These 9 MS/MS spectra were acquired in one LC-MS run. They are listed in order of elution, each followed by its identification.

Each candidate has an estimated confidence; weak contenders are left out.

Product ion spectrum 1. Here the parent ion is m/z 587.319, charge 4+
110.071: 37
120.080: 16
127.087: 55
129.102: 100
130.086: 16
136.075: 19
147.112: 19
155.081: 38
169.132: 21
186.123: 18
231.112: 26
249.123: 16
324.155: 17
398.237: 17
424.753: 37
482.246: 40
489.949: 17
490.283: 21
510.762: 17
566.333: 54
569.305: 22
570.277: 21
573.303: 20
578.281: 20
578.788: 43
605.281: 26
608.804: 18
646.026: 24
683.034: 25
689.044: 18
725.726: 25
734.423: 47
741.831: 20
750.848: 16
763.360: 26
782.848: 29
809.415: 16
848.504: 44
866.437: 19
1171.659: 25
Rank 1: GPQQGKGPEPAKPPEPGKPPGPAK (very likely, 90%)
Explained intensity: 46%
Bond coverage: 7 of 23
Observed mass: 2345.247 Da
Marked peaks:
110.071: 37 [?]
120.080: 16 [?]
127.087: 55 [a2]
129.102: 100 [y1-H2O]
130.086: 16 [y1-NH3]
136.075: 19 [?]
147.112: 19 [y1]
155.081: 38 [b2]
169.132: 21 [?]
186.123: 18 [?]
231.112: 26 [?]
249.123: 16 [?]
324.155: 17 [int(PEP)]
398.237: 17 [?]
424.753: 37 [y9++]
482.246: 40 [?]
489.949: 17 [y15+++]
490.283: 21 [y15+++ isotope]
510.762: 17 [?]
566.333: 54 [y6]
569.305: 22 [?]
570.277: 21 [?]
573.303: 20 [?]
578.281: 20 [?]
578.788: 43 [?]
605.281: 26 [?]
608.804: 18 [?]
646.026: 24 [y20+++]
683.034: 25 [?]
689.044: 18 [?]
725.726: 25 [?]
734.423: 47 [y15++]
741.831: 20 [?]
750.848: 16 [?]
763.360: 26 [?]
782.848: 29 [?]
809.415: 16 [?]
848.504: 44 [y9]
866.437: 19 [?]
1171.659: 25 [y12]

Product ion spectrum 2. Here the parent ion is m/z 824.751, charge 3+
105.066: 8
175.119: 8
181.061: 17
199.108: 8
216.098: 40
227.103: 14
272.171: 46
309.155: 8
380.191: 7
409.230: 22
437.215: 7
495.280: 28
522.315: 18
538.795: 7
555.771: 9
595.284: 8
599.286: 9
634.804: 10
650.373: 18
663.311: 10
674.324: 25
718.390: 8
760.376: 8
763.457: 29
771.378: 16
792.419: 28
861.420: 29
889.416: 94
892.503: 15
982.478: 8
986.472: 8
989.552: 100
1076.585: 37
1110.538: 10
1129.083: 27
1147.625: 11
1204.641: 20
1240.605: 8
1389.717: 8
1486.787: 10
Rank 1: SQPYRGAEPPGGAGASPELQLHPR (near certain, 99%)
Explained intensity: 89%
Bond coverage: 17 of 23
Observed mass: 2471.231 Da
Marked peaks:
105.066: 8 [?]
175.119: 8 [y1]
181.061: 17 [?]
199.108: 8 [int(EP-CO)]
216.098: 40 [b2]
227.103: 14 [int(EP)]
272.171: 46 [y2]
309.155: 8 [int(PPGG)]
380.191: 7 [int(PPGGA)]
409.230: 22 [y3]
437.215: 7 [int(PPGGAG)]
495.280: 28 [y8++]
522.315: 18 [y4]
538.795: 7 [y9++]
555.771: 9 [?]
595.284: 8 [?]
599.286: 9 [b12++]
634.804: 10 [b13++]
650.373: 18 [y5]
663.311: 10 [b14++]
674.324: 25 [int(PYRGAE)]
718.390: 8 [int(PELQLH)]
760.376: 8 [b7]
763.457: 29 [y6]
771.378: 16 [?]
792.419: 28 [y16++]
861.420: 29 [a8]
889.416: 94 [b8]
892.503: 15 [y7]
982.478: 8 [?]
986.472: 8 [b9]
989.552: 100 [y8]
1076.585: 37 [y9]
1110.538: 10 [?]
1129.083: 27 [y22++]
1147.625: 11 [y10]
1204.641: 20 [y11]
1240.605: 8 [?]
1389.717: 8 [y14]
1486.787: 10 [y15]

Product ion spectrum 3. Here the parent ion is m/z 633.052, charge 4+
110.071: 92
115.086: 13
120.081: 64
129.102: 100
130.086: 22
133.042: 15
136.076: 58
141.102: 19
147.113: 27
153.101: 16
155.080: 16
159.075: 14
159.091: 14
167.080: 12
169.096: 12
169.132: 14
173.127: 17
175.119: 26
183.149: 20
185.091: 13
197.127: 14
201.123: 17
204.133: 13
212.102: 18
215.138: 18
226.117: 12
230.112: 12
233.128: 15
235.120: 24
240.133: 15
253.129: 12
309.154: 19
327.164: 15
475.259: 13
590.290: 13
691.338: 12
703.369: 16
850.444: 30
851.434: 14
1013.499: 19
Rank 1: AGTPMPPNLNSQGGGHYFIDRDGK (very likely, 90%)
Explained intensity: 63%
Bond coverage: 10 of 23
Observed mass: 2528.179 Da
Marked peaks:
110.071: 92 [immonium H]
115.086: 13 [?]
120.081: 64 [immonium F]
129.102: 100 [y1-H2O]
130.086: 22 [y1-NH3]
133.042: 15 [?]
136.076: 58 [immonium Y]
141.102: 19 [?]
147.113: 27 [y1]
153.101: 16 [?]
155.080: 16 [?]
159.075: 14 [int(GT)]
159.091: 14 [y4+++]
167.080: 12 [?]
169.096: 12 [?]
169.132: 14 [?]
173.127: 17 [?]
175.119: 26 [?]
183.149: 20 [?]
185.091: 13 [?]
197.127: 14 [?]
201.123: 17 [?]
204.133: 13 [y2]
212.102: 18 [b3-H2O]
215.138: 18 [?]
226.117: 12 [?]
230.112: 12 [b3]
233.128: 15 [?]
235.120: 24 [?]
240.133: 15 [?]
253.129: 12 [?]
309.154: 19 [b4-H2O]
327.164: 15 [b4]
475.259: 13 [y4]
590.290: 13 [y5]
691.338: 12 [y19+++]
703.369: 16 [y6]
850.444: 30 [y7]
851.434: 14 [?]
1013.499: 19 [y8]

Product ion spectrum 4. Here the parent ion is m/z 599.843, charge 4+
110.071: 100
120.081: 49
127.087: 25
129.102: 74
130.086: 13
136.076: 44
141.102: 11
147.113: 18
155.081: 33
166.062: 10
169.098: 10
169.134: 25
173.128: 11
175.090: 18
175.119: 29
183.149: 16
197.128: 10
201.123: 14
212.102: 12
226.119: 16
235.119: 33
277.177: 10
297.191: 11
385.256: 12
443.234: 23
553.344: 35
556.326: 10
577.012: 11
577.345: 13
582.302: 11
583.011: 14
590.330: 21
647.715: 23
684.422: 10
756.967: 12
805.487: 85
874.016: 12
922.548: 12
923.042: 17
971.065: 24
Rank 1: MAGPVPPHPGLAVRAAALHPAPLR (very likely, 90%)
Explained intensity: 60%
Bond coverage: 8 of 23
Observed mass: 2395.343 Da
Marked peaks:
110.071: 100 [immonium H]
120.081: 49 [?]
127.087: 25 [int(GP-CO)]
129.102: 74 [?]
130.086: 13 [?]
136.076: 44 [?]
141.102: 11 [int(PA-CO)]
147.113: 18 [?]
155.081: 33 [int(GP)]
166.062: 10 [?]
169.098: 10 [int(PA)]
169.134: 25 [int(PV-CO)]
173.128: 11 [?]
175.090: 18 [a2]
175.119: 29 [y1]
183.149: 16 [?]
197.128: 10 [int(PV)]
201.123: 14 [?]
212.102: 12 [?]
226.119: 16 [int(AGP)]
235.119: 33 [int(PH)]
277.177: 10 [y5++]
297.191: 11 [?]
385.256: 12 [y3]
443.234: 23 [?]
553.344: 35 [y5]
556.326: 10 [?]
577.012: 11 [?]
577.345: 13 [?]
582.302: 11 [?]
583.011: 14 [y17+++]
590.330: 21 [?]
647.715: 23 [y19+++]
684.422: 10 [?]
756.967: 12 [y15++]
805.487: 85 [y16++]
874.016: 12 [y17++]
922.548: 12 [y18++]
923.042: 17 [y18++ isotope]
971.065: 24 [y19++]

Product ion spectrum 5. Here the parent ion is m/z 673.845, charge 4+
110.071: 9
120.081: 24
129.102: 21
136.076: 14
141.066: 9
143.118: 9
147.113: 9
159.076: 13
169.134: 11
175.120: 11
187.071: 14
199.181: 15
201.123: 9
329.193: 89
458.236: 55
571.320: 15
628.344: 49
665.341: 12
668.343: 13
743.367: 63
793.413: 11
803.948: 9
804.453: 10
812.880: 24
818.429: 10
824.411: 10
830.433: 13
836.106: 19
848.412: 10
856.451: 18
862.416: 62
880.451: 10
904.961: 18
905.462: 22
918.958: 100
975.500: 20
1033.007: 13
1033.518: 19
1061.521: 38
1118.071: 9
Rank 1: GEEEEREVQVGRPEVLLDGLEPGR (very likely, 90%)
Explained intensity: 72%
Bond coverage: 11 of 23
Observed mass: 2691.351 Da
Marked peaks:
110.071: 9 [?]
120.081: 24 [?]
129.102: 21 [?]
136.076: 14 [?]
141.066: 9 [?]
143.118: 9 [?]
147.113: 9 [?]
159.076: 13 [a2]
169.134: 11 [?]
175.120: 11 [y1]
187.071: 14 [b2]
199.181: 15 [?]
201.123: 9 [?]
329.193: 89 [y3]
458.236: 55 [y4]
571.320: 15 [y5]
628.344: 49 [y6]
665.341: 12 [?]
668.343: 13 [?]
743.367: 63 [y7]
793.413: 11 [?]
803.948: 9 [y15++]
804.453: 10 [y15++ isotope]
812.880: 24 [b14++]
818.429: 10 [?]
824.411: 10 [?]
830.433: 13 [?]
836.106: 19 [y22+++]
848.412: 10 [?]
856.451: 18 [y8]
862.416: 62 [b15++]
880.451: 10 [?]
904.961: 18 [?]
905.462: 22 [?]
918.958: 100 [b16++]
975.500: 20 [b17++]
1033.007: 13 [b18++]
1033.518: 19 [b18++ isotope]
1061.521: 38 [b19++]
1118.071: 9 [b20++]

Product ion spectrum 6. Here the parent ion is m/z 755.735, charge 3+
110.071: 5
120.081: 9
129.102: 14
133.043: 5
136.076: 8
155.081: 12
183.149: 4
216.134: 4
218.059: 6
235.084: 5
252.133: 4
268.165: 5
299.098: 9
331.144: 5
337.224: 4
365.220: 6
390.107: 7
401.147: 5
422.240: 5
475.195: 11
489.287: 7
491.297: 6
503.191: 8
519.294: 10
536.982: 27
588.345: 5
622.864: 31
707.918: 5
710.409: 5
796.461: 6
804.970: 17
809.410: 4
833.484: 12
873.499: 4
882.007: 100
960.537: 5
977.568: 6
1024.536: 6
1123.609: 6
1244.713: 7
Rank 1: GDC[Carbamidomethyl]GLPGPPGLPGLPGIPGARGPR (very likely, 90%)
Explained intensity: 70%
Bond coverage: 8 of 23
Observed mass: 2264.183 Da
Marked peaks:
110.071: 5 [?]
120.081: 9 [?]
129.102: 14 [?]
133.043: 5 [immonium C(cam)]
136.076: 8 [?]
155.081: 12 [int(PG)]
183.149: 4 [?]
216.134: 4 [?]
218.059: 6 [int(C[Carbamidomethyl]G)]
235.084: 5 [?]
252.133: 4 [int(PGP)]
268.165: 5 [int(GLP)]
299.098: 9 [?]
331.144: 5 [int(C[Carbamidomethyl]GL)]
337.224: 4 [?]
365.220: 6 [int(LPGP)]
390.107: 7 [b4]
401.147: 5 [?]
422.240: 5 [int(PGLPG)]
475.195: 11 [a5]
489.287: 7 [y10++]
491.297: 6 [?]
503.191: 8 [b5]
519.294: 10 [int(PGPPGL)]
536.982: 27 [?]
588.345: 5 [?]
622.864: 31 [y13++]
707.918: 5 [y15++]
710.409: 5 [y7]
796.461: 6 [y17-NH3++]
804.970: 17 [y17++]
809.410: 4 [?]
833.484: 12 [y18++]
873.499: 4 [y19-NH3++]
882.007: 100 [y19++]
960.537: 5 [y10-NH3]
977.568: 6 [y10]
1024.536: 6 [?]
1123.609: 6 [?]
1244.713: 7 [y13]

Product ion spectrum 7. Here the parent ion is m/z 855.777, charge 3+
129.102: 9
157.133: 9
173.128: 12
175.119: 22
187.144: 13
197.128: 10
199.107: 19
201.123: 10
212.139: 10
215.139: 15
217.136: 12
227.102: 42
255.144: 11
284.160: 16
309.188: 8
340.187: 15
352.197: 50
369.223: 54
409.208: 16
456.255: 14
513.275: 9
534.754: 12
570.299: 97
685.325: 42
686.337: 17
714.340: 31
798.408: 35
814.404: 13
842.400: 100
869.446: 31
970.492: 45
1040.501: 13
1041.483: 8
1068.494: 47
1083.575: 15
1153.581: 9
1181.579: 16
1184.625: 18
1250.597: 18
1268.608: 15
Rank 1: ALDREEQPELSLTLTALDGGSPPR (near certain, 99%)
Explained intensity: 90%
Bond coverage: 16 of 23
Observed mass: 2564.309 Da
Marked peaks:
129.102: 9 [?]
157.133: 9 [a2]
173.128: 12 [int(LS-CO)]
175.119: 22 [y1]
187.144: 13 [int(LT-CO)]
197.128: 10 [int(LT-H2O)]
199.107: 19 [int(PE-CO)]
201.123: 10 [int(LS)]
212.139: 10 [?]
215.139: 15 [int(LT)]
217.136: 12 [?]
227.102: 42 [int(PE)]
255.144: 11 [y2-NH3]
284.160: 16 [?]
309.188: 8 [?]
340.187: 15 [int(PEL)]
352.197: 50 [y3-NH3]
369.223: 54 [y3]
409.208: 16 [?]
456.255: 14 [b4]
513.275: 9 [y5]
534.754: 12 [b9++]
570.299: 97 [y6]
685.325: 42 [y7]
686.337: 17 [?]
714.340: 31 [b6]
798.408: 35 [y8]
814.404: 13 [a7]
842.400: 100 [b7]
869.446: 31 [y9]
970.492: 45 [y10]
1040.501: 13 [a9]
1041.483: 8 [?]
1068.494: 47 [b9]
1083.575: 15 [y11]
1153.581: 9 [a10]
1181.579: 16 [b10]
1184.625: 18 [y12]
1250.597: 18 [b11-H2O]
1268.608: 15 [b11]

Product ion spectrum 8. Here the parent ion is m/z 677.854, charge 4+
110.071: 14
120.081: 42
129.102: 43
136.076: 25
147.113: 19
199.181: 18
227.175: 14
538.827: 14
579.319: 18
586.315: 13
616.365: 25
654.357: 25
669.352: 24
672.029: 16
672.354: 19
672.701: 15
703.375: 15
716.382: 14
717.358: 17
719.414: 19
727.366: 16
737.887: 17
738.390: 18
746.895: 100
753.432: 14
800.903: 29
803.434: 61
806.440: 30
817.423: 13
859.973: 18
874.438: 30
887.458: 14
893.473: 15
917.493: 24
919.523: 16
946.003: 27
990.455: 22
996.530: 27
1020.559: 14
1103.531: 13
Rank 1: MKESLQTGDLLSTFHTISPSFQLK (near certain, 99%)
Explained intensity: 65%
Bond coverage: 13 of 23
Observed mass: 2707.387 Da
Marked peaks:
110.071: 14 [immonium H]
120.081: 42 [immonium F]
129.102: 43 [y1-H2O]
136.076: 25 [?]
147.113: 19 [y1]
199.181: 18 [int(LL-CO)]
227.175: 14 [int(LL)]
538.827: 14 [?]
579.319: 18 [y10++]
586.315: 13 [?]
616.365: 25 [?]
654.357: 25 [?]
669.352: 24 [?]
672.029: 16 [?]
672.354: 19 [?]
672.701: 15 [?]
703.375: 15 [y12++]
716.382: 14 [?]
717.358: 17 [b6]
719.414: 19 [y6]
727.366: 16 [?]
737.887: 17 [y13-H2O++]
738.390: 18 [y13-NH3++]
746.895: 100 [y13++]
753.432: 14 [?]
800.903: 29 [?]
803.434: 61 [y14++]
806.440: 30 [y7]
817.423: 13 [?]
859.973: 18 [y15++]
874.438: 30 [?]
887.458: 14 [?]
893.473: 15 [?]
917.493: 24 [y16++]
919.523: 16 [y8]
946.003: 27 [y17++]
990.455: 22 [b9]
996.530: 27 [y18++]
1020.559: 14 [y9]
1103.531: 13 [b10]

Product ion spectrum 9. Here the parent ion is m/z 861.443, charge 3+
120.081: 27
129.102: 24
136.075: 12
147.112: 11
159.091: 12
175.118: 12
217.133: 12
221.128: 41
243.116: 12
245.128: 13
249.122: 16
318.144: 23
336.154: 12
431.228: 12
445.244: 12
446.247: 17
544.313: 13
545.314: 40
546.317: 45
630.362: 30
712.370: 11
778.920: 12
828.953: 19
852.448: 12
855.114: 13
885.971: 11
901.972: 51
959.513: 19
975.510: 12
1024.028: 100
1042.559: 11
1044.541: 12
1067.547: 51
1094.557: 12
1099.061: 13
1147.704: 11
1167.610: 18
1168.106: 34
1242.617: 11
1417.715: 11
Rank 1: TFSLSPFPSLASGERLMMPPAAFK (very likely, 90%)
Explained intensity: 61%
Bond coverage: 8 of 23
Observed mass: 2581.307 Da
Marked peaks:
120.081: 27 [immonium F]
129.102: 24 [y1-H2O]
136.075: 12 [?]
147.112: 11 [y1]
159.091: 12 [?]
175.118: 12 [?]
217.133: 12 [int(PF-CO)]
221.128: 41 [a2]
243.116: 12 [?]
245.128: 13 [int(PF)]
249.122: 16 [b2]
318.144: 23 [b3-H2O]
336.154: 12 [b3]
431.228: 12 [b4-H2O]
445.244: 12 [int(LSPF)]
446.247: 17 [?]
544.313: 13 [?]
545.314: 40 [?]
546.317: 45 [?]
630.362: 30 [y6]
712.370: 11 [?]
778.920: 12 [?]
828.953: 19 [?]
852.448: 12 [?]
855.114: 13 [?]
885.971: 11 [?]
901.972: 51 [y17++]
959.513: 19 [?]
975.510: 12 [y18++]
1024.028: 100 [y19++]
1042.559: 11 [?]
1044.541: 12 [?]
1067.547: 51 [y20++]
1094.557: 12 [?]
1099.061: 13 [?]
1147.704: 11 [?]
1167.610: 18 [y22++]
1168.106: 34 [y22++ isotope]
1242.617: 11 [?]
1417.715: 11 [y13-NH3]

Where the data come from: The peptide ions were fragmented by HCD. No biological sample was used; the peptides were synthesised.